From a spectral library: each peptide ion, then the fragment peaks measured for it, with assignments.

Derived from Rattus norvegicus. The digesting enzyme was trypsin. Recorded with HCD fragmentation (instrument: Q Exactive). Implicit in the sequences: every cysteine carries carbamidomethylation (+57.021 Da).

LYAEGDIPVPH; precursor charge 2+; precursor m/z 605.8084
1206.650 ... 91
1135.623 ... 97
1007.565 ... 94
936.516 ... 122
934.461 ... 244 <y9>
863.418 ... 92 <y8>
837.456 ... 390
750.423 ... 141
734.384 ... 91 <y7>
705.358 ... 47
682.343 ... 58
679.391 ... 113
649.273 ... 54 <b6>
587.259 ... 47
562.337 ... 92 <y5>
523.259 ... 144
506.255 ... 54
494.221 ... 88
486.218 ... 60
485.307 ... 63
476.223 ... 60
450.260 ... 51
449.249 ... 235 <y4>
436.229 ... 66
365.182 ... 57
362.183 ... 59
348.193 ... 91 <b3>
340.186 ... 79
337.186 ... 109
315.204 ... 204
300.820 ... 89
300.782 ... 72
299.170 ... 66
285.741 ... 52
277.155 ... 406 <b2>
271.140 ... 119
269.124 ... 149
253.130 ... 999 <y2>
252.097 ... 195
249.160 ... 866 <a2>
243.138 ... 59
235.120 ... 328 <y2-H2O>
228.133 ... 99
224.103 ... 161
211.144 ... 165
210.088 ... 96
201.124 ... 127
201.087 ... 94
200.103 ... 138
197.128 ... 49
195.090 ... 62
186.123 ... 71
184.735 ... 48
183.149 ... 187
175.119 ... 61
173.092 ... 57
171.112 ... 75
169.133 ... 79
169.097 ... 82
159.077 ... 94
156.077 ... 249 <y1>
155.081 ... 170
147.113 ... 165
143.118 ... 98
Confidence in the match: 99%